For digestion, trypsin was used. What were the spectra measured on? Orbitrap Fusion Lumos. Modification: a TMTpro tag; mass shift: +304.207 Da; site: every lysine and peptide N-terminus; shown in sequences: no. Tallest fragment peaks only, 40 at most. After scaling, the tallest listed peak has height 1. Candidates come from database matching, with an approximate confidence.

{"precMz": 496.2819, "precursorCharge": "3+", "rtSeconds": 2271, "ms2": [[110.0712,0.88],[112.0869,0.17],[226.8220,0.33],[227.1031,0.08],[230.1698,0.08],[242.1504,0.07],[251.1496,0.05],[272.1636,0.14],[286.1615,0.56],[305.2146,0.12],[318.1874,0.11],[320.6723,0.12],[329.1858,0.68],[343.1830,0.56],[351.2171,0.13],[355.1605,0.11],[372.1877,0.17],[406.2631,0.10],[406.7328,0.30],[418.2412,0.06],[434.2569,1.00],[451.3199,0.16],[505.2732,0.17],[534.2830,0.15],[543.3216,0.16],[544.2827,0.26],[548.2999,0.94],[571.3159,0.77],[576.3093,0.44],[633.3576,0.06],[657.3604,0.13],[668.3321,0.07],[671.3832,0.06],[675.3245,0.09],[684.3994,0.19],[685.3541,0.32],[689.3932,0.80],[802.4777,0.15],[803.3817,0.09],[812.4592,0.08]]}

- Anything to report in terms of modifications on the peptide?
  No, none to report.

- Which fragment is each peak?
  - y4, 418.2412
- y5, 505.2732
- y6, 576.3093
- y7, 689.3932
- y8, 802.4777
- b1, 434.2569
- b2, 548.2999
- b3, 685.3541
- b3^2+, 343.1830
- y7-18, 671.3832
- b3-17, 668.3321
- a1, 406.2631
- a3, 657.3604
- internal HI, 251.1496
- imm H, 110.0712
- imm R-17, 112.0869
- whole tag, 305.2146

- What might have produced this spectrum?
  ENHIIASGSVR 99%

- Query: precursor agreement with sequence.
  Compared with the calculated m/z (496.2814), the error amounts to +1.0 ppm.

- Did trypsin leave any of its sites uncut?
  No.

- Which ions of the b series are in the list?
  b1, b2 and b3.